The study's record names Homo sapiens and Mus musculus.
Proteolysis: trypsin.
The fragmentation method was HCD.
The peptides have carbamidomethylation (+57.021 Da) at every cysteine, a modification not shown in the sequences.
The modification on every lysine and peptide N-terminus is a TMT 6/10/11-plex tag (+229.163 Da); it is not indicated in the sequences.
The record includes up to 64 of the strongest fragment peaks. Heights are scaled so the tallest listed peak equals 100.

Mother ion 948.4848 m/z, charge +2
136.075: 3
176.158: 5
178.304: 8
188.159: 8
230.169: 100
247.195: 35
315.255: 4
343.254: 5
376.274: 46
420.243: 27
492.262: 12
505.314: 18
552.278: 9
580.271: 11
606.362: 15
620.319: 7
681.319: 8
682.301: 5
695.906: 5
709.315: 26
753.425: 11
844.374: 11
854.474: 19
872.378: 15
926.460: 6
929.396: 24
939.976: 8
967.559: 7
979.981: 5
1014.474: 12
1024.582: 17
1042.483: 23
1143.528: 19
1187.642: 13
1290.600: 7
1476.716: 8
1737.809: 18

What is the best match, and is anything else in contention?
W[+3.9949]CEYGLTFTEK, very likely, 90%

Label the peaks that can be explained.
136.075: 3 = imm Y
176.158: 5 = unassigned
178.304: 8 = unassigned
188.159: 8 = unassigned
230.169: 100 = cleaved tag
247.195: 35 = unassigned
315.255: 4 = unassigned
343.254: 5 = unassigned
376.274: 46 = y1
420.243: 27 = b1
492.262: 12 = unassigned
505.314: 18 = y2
552.278: 9 = a2
580.271: 11 = b2
606.362: 15 = y3
620.319: 7 = unassigned
681.319: 8 = a3
682.301: 5 = unassigned
695.906: 5 = unassigned
709.315: 26 = b3
753.425: 11 = y4
844.374: 11 = unassigned
854.474: 19 = y5
872.378: 15 = b4
926.460: 6 = unassigned
929.396: 24 = b5
939.976: 8 = unassigned
967.559: 7 = y6
979.981: 5 = unassigned
1014.474: 12 = unassigned
1024.582: 17 = y7
1042.483: 23 = b6
1143.528: 19 = b7
1187.642: 13 = y8
1290.600: 7 = b8
1476.716: 8 = y10
1737.809: 18 = unassigned